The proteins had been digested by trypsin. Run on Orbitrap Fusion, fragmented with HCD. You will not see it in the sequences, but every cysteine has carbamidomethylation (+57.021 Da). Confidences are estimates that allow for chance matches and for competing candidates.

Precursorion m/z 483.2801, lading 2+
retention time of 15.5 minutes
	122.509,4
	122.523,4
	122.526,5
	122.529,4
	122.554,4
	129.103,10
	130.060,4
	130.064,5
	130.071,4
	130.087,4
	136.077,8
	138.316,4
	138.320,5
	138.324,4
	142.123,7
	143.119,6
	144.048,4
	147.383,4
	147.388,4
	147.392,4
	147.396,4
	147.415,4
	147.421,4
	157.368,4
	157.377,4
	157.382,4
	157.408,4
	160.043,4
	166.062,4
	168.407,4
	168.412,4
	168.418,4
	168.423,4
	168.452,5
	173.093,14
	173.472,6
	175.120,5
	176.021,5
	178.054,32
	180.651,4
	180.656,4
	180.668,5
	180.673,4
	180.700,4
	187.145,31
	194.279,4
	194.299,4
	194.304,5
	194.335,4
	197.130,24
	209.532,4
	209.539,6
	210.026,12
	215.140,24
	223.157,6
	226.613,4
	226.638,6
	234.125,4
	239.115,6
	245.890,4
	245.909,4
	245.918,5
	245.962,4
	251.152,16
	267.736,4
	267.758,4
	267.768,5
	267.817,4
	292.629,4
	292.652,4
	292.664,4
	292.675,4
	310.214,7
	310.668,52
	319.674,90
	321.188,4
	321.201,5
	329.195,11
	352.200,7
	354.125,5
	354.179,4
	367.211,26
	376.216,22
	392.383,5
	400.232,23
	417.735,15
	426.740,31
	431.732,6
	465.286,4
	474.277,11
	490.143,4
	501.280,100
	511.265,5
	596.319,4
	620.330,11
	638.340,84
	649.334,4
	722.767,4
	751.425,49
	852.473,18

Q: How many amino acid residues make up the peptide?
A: Length: 9 residues.

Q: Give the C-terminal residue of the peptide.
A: Glycine (G)

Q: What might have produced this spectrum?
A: ITLHTARPG [99%]

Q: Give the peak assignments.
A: 173.093 (y2), 187.145 (a2), 197.130 (b2-H2O), 215.140 (b2), 223.157 (int LH-CO), 239.115 (int HT), 251.152 (int LH), 310.214 (b3-H2O), 310.668 (y6-H2O^2), 319.674 (y6^2), 329.195 (y3), 352.200 (int TLH), 367.211 (y7-H2O^2), 376.216 (y7^2), 400.232 (y4), 417.735 (y8-H2O^2), 426.740 (y8^2), 465.286 (b4), 474.277 (parent-H2O^2), 501.280 (y5), 620.330 (y6-H2O), 638.340 (y6), 751.425 (y7), 852.473 (y8)